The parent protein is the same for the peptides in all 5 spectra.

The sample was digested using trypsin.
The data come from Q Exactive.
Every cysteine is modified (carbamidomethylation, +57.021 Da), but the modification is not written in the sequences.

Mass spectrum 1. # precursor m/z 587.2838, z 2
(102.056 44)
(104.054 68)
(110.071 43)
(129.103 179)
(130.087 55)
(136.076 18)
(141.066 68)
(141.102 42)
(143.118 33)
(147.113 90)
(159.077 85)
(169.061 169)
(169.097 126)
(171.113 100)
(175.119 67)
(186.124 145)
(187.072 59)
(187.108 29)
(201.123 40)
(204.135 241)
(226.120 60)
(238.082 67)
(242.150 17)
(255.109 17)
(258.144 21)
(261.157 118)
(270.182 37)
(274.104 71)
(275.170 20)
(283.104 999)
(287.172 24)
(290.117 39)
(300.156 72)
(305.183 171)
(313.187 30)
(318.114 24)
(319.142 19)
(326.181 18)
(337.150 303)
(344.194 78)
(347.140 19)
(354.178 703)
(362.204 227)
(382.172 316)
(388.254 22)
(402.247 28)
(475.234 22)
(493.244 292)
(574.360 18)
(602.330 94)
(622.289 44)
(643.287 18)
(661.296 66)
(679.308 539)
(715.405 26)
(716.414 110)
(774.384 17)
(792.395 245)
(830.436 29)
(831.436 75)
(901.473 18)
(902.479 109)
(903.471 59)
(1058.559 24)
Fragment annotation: {"imm(E)": 102.056, "imm(M)": 104.054, "y1-H2O": 129.103, "y1-NH3": 130.087, "a2": 141.066, "y1": 147.113, "int(GT)": 159.077, "b2": 169.061, "y2-H2O": 186.124, "int(GE)": 187.072, "y2-NH3": 187.108, "y2": 204.135, "a3": 255.109, "b3": 283.104, "y3-H2O": 287.172, "int(MGT)": 290.117, "int(LGE)": 300.156, "y3": 305.183, "int(GEM)": 318.114, "y4-H2O": 344.194, "int(MGTG)": 347.140, "a4": 354.178, "y4": 362.204, "b4": 382.172, "y5-H2O": 475.234, "y5": 493.244, "y6": 622.289, "y7-H2O": 661.296, "y7": 679.308, "y8-H2O": 774.384, "y8": 792.395}
Interpretation: (pyro)-QGNVLGEMGTGK
Certainty: 99%
Probable second peptide in the scan: LGVADIAEQVR, 2+, precursor 585.83. Ions: b2 171.113, y1 175.119, b3 270.182, y3 402.247, y5 602.330, y7 830.436, y8 901.473

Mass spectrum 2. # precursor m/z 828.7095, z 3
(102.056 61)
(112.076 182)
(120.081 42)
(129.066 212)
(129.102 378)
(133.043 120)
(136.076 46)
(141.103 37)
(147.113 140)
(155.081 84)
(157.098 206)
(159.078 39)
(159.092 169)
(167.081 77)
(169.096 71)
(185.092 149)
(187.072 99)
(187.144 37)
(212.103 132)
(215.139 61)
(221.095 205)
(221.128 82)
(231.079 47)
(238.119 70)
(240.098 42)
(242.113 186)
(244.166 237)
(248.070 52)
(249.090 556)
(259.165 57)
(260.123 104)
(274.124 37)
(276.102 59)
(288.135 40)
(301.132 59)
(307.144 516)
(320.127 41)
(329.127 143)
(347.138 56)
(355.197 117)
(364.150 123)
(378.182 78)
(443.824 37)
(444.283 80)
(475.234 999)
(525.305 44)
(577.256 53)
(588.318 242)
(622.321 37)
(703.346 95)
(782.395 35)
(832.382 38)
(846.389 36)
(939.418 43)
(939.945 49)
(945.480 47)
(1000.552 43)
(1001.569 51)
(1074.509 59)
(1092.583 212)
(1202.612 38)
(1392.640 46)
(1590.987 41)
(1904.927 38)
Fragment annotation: {"imm(E)": 102.056, "int(AG)": 129.066, "y1-H2O": 129.102, "imm(C(cam))": 133.043, "int(PA-CO)": 141.103, "y1": 147.113, "int(GE-CO)": 159.078, "imm(W)": 159.092, "int(PA)": 169.096, "b2-CH4SO": 185.092, "int(GE)": 187.072, "a2": 221.095, "b2-H2O": 231.079, "y4 2+": 238.119, "int(SC)": 248.070, "b2": 249.090, "int(CI)": 274.124, "int(TW)": 288.135, "y2": 307.144, "b3": 320.127, "int(PAC)": 329.127, "y3": 378.182, "y4": 475.234, "y5": 588.318, "y6": 703.346, "y7": 832.382, "y8": 945.480, "y9": 1074.509, "y10": 1202.612}
Interpretation: M(ox)TAGETWESCIKEIEDLPACK
Certainty: 99%

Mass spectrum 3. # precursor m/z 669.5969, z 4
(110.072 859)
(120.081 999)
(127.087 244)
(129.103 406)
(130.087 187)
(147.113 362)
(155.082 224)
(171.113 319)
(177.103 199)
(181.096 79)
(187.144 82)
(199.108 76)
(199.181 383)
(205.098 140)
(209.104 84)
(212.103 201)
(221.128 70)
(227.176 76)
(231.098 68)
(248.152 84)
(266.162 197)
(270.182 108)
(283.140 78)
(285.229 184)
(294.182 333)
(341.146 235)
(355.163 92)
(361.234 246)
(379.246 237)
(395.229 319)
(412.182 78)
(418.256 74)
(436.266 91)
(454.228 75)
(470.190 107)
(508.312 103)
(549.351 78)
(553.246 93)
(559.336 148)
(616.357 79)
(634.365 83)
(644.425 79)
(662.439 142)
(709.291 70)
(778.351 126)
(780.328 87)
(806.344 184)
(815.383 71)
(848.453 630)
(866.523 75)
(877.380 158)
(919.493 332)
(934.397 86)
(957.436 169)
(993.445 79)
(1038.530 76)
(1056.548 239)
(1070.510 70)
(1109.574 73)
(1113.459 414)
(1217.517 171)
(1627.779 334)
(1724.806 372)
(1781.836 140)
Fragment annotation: {"imm(H)": 110.072, "imm(F)": 120.081, "b3 3+": 127.087, "y1-H2O": 129.103, "y1-NH3": 130.087, "y1": 147.113, "int(GP)": 155.082, "int(IG)": 171.113, "int(GF-CO)": 177.103, "int(PT-H2O)": 181.096, "int(PT)": 199.108, "int(GF)": 205.098, "int(AH)": 209.104, "int(PN)": 212.103, "b2-H2O": 248.152, "b2": 266.162, "int(APN)": 283.140, "y2": 294.182, "int(PNE)": 341.146, "int(PGAE)": 355.163, "b3-H2O": 361.234, "b3": 379.246, "y3": 395.229, "int(APNE)": 412.182, "int(PNEI)": 454.228, "int(PGAED)": 470.190, "y4": 508.312, "b5-H2O": 559.336, "y7": 848.453, "y8": 919.493, "y9-H2O": 1038.530, "y9": 1056.548, "y10-H2O": 1109.574, "y15": 1627.779, "y17": 1781.836}
Interpretation: HKIPTIGFGPGAEDQAHAPNEITFK
Certainty: 98%

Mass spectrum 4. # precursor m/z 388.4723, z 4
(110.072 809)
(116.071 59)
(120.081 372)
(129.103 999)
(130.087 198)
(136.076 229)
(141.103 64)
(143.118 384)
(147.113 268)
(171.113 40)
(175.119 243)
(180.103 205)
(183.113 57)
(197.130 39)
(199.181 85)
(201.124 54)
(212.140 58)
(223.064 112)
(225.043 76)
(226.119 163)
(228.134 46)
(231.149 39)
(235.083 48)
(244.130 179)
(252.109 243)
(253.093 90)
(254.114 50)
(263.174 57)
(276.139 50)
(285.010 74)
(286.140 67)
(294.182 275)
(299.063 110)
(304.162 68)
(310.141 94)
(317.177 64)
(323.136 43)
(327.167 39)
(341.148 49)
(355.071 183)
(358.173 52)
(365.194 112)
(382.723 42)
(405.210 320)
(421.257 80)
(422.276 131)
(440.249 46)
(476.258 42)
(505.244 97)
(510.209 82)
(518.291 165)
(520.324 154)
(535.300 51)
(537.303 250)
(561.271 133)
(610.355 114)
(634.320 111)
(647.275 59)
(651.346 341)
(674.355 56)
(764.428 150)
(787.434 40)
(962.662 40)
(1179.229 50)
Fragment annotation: {"imm(F)": 120.081, "y1-H2O": 129.103, "y1-NH3": 130.087, "y1": 147.113, "b2-CH4SO": 197.130, "int(DLG)": 286.140, "y2": 294.182, "y5-H2O 2+": 317.177, "int(NDK)": 358.173, "y6 2+": 382.723, "y3": 422.276, "b4-CH4SO": 440.249, "int(NDKF)": 505.244, "y4": 537.303, "b6-CH4SO": 610.355, "y5-NH3": 634.320, "y5": 651.346, "b6": 674.355, "y6": 764.428, "b7": 787.434}
Interpretation: IM(ox)KDLGLLNDKFK
Certainty: 98%

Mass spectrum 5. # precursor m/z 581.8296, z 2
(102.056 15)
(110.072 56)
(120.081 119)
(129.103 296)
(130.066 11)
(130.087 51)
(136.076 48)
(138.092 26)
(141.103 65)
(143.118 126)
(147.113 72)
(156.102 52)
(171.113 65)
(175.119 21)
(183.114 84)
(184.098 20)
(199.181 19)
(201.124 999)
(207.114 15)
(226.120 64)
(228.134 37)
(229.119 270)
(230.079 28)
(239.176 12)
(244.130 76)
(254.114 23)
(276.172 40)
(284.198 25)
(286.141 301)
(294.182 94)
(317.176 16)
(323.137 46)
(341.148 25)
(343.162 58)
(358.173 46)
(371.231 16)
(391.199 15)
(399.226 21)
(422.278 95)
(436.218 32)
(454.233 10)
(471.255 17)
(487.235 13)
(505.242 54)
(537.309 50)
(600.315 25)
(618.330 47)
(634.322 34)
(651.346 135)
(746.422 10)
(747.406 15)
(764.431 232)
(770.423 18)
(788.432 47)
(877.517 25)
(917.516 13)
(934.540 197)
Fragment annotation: {"imm(F)": 120.081, "y1-H2O": 129.103, "y1-NH3": 130.087, "int(LG-CO)": 143.118, "y1": 147.113, "int(LG)": 171.113, "a2": 201.124, "int(LN)": 228.134, "b2": 229.119, "int(ND)": 230.079, "int(DK)": 244.130, "y2-H2O": 276.172, "int(LGL)": 284.198, "b3": 286.141, "y2": 294.182, "y5-H2O 2+": 317.176, "int(LND)": 343.162, "int(NDK)": 358.173, "a4": 371.231, "int(DKF)": 391.199, "b4": 399.226, "y3": 422.278, "int(LNDK)": 471.255, "int(NDKF)": 505.242, "y4": 537.309, "y5-NH3": 634.322, "y5": 651.346, "y6-H2O": 746.422, "y6-NH3": 747.406, "y6": 764.431, "y7": 877.517, "y8-NH3": 917.516, "y8": 934.540}
Interpretation: DLGLLNDKFK
Certainty: 99%

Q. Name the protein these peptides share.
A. Putative peptidase (ygeY, A0A0B7GUD4, Treponema phagedenis).

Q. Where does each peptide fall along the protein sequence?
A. QGNVLGEMGTGK (61-72), IMKDLGLLNDKFK (127-139), DLGLLNDKFK (130-139), MTAGETWESCIKEIEDLPACK (288-308), HKIPTIGFGPGAEDQAHAPNEITFK (396-420).

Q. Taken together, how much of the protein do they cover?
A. 16%, that is 71 of 440 residues.